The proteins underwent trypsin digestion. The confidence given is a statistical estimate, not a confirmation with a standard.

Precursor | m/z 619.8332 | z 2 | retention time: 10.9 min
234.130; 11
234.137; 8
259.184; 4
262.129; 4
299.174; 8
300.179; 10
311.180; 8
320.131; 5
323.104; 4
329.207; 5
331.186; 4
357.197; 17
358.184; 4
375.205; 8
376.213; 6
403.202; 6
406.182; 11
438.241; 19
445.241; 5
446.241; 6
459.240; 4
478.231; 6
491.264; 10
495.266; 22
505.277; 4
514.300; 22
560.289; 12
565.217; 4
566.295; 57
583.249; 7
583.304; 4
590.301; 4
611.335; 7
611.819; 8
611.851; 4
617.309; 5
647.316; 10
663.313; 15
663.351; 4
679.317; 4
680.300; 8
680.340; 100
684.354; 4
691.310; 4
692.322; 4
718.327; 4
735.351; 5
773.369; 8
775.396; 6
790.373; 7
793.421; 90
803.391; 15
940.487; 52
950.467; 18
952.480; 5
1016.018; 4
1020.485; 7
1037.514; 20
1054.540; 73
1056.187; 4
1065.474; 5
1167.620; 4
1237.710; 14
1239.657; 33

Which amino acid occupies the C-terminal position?
Lysine, written K.

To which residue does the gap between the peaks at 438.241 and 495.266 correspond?
The observed gap, 57.025, agrees with the residue mass of glycine (G), 57.021.

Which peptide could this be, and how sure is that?
AINFLNAGYQK
ID confidence: high

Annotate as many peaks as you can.
299.174 is b3, 375.205 is INF internal, 438.241 is y3, 446.241 is b4, 478.231 is y4-NH3, 495.266 is y4, 566.295 is y5, 663.313 is y6-NH3, 680.340 is y6, 793.421 is y7, 940.487 is y8, 1037.514 is y9-NH3, 1054.540 is y9, 1167.620 is y10

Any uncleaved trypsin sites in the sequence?
It has none.

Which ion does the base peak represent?
That peak, m/z 680.340, is y6: the last 6 residues (NAGYQK), charge 1+.